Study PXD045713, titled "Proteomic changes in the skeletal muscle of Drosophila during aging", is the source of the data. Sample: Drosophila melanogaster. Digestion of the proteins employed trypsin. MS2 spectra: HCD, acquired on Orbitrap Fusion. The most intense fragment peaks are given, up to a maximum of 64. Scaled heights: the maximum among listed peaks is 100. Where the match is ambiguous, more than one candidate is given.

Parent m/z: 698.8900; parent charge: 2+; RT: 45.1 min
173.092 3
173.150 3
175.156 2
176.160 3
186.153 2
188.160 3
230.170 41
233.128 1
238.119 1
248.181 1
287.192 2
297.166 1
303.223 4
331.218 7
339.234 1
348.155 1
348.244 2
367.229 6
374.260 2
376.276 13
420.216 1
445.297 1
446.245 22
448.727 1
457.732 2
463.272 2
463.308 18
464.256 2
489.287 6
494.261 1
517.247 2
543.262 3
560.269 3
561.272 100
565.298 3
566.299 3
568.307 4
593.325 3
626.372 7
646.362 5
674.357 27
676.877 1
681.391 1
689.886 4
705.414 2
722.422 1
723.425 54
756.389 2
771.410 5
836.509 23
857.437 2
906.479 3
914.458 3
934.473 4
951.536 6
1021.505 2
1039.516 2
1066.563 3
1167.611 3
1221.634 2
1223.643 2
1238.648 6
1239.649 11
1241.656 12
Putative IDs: {"(+229.16)-TDDLPYSK(+229.16)": "99%"}
Molecular formula: C57[13C]8H103N11[15N]2O20
Calculated mass: 1395.7651 Da
Error: +0.2 ppm
Cleavages seen: 7 of 7
Organism: Drosophila melanogaster
Order not shown by the fragments: none
Ions assigned:
173.092 3 ?
173.150 3 ?
175.156 2 ?
176.160 3 ?
186.153 2 ?
188.160 3 ?
230.170 41 whole tag
233.128 1 ?
238.119 1 ?
248.181 1 ?
287.192 2 ?
297.166 1 ?
303.223 4 a1
331.218 7 b1
339.234 1 ?
348.155 1 int(PYS)
348.244 2 ?
367.229 6 ?
374.260 2 ?
376.276 13 y1
420.216 1 ?
445.297 1 y2-H2O
446.245 22 b2
448.727 1 ?
457.732 2 ?
463.272 2 ?
463.308 18 y2
464.256 2 ?
489.287 6 ?
494.261 1 ?
517.247 2 ?
543.262 3 b3-H2O
560.269 3 ?
561.272 100 b3
565.298 3 ?
566.299 3 ?
568.307 4 ?
593.325 3 ?
626.372 7 y3
646.362 5 a4
674.357 27 b4
676.877 1 ?
681.391 1 ?
689.886 4 precursor-H2O^2+
705.414 2 y4-H2O
722.422 1 ?
723.425 54 y4
756.389 2 ?
771.410 5 b5
836.509 23 y5
857.437 2 ?
906.479 3 a6
914.458 3 ?
934.473 4 b6
951.536 6 y6
1021.505 2 b7
1039.516 2 ?
1066.563 3 y7
1167.611 3 ?
1221.634 2 ?
1223.643 2 ?
1238.648 6 ?
1239.649 11 ?
1241.656 12 ?